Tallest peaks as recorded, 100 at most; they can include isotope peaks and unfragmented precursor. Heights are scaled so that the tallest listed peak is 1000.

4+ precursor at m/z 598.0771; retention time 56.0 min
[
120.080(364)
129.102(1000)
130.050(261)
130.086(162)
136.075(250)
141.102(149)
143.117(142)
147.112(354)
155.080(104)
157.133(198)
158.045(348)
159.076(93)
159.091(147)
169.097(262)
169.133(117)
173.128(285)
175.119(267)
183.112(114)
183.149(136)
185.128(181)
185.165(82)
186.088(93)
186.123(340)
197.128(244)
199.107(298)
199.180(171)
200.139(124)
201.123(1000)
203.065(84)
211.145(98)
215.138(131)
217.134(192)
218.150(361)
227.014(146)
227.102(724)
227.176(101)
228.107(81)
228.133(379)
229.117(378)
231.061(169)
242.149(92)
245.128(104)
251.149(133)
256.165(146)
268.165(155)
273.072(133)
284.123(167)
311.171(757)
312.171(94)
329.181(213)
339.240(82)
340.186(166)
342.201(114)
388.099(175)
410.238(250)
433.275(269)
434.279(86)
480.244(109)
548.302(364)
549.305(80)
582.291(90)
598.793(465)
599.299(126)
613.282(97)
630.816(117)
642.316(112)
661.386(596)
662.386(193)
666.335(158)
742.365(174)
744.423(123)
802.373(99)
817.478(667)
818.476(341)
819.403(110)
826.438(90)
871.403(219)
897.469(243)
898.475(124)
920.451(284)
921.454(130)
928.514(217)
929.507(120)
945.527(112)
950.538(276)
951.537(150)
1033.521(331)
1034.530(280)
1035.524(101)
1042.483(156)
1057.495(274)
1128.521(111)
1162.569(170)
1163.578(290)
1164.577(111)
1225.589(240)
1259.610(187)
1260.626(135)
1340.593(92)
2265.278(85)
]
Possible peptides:
  (+43.01)-RLEAELAAHEPAIQGVLDTGKK - fair, 80%
Annotation: 129.102 y1-H2O, 130.086 y1-NH3, 147.112 y1, 433.275 y4, 434.279 y4 isotope, 548.302 y5, 549.305 y5 isotope, 582.291 b10²⁺, 630.816 b11²⁺, 642.316 b5, 661.386 y6, 662.386 y6 isotope, 666.335 b12²⁺, 817.478 y8, 818.476 y8 isotope, 826.438 b7, 897.469 b8, 898.475 b8 isotope, 928.514 y9-NH3, 945.527 y9, 1163.578 b10, 1164.577 b10 isotope

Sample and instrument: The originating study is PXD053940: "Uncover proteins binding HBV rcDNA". Sample species: Homo sapiens. Sample details: strain: HepG2-NTCP-K7; material: cell extract; time: 5 min; extract: streptavidin bead pull-down, urea elution. Digest: trypsin. Instrument used: Orbitrap Exploris 480. Fragmentation used: HCD.